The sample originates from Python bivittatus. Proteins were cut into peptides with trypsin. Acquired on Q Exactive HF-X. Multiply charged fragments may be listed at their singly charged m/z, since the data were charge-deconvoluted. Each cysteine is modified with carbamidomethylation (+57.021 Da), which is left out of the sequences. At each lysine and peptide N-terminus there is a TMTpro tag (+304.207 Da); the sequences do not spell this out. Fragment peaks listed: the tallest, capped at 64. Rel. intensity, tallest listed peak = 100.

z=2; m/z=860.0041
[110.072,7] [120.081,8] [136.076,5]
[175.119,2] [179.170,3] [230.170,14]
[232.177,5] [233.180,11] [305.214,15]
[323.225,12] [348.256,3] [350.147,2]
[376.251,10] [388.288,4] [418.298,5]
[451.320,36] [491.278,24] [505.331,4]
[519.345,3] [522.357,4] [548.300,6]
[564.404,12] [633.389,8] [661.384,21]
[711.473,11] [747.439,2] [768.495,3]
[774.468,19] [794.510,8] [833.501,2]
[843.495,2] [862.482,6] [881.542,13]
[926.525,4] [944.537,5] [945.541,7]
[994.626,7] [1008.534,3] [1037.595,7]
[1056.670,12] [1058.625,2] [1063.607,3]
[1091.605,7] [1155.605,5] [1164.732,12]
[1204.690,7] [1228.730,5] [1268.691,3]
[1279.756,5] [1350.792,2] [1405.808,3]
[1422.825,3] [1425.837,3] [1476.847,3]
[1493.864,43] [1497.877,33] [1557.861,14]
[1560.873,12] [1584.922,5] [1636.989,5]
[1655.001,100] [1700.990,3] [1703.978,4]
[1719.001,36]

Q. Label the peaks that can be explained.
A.
451.320 → y1
564.404 → y2
711.473 → y3
945.541 → y5
1058.625 → y6
1228.730 → y8
376.251 → b1
491.278 → b2
548.300 → b3
661.384 → b4
774.468 → b5
1008.534 → b7
1155.605 → b8
1268.691 → b9
794.510 → y4-CH4SO
881.542 → y5-CH4SO
994.626 → y6-CH4SO
1164.732 → y8-CH4SO
1279.756 → y9-CH4SO
843.495 → b6-H2O
944.537 → b7-CH4SO
1091.605 → b8-CH4SO
1204.690 → b9-CH4SO
348.256 → a1
633.389 → a4
1719.001 → prec
120.081 → immonium F
305.214 → tag ion

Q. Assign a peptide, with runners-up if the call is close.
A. ADGLLSM(+15.99)FLK - 99%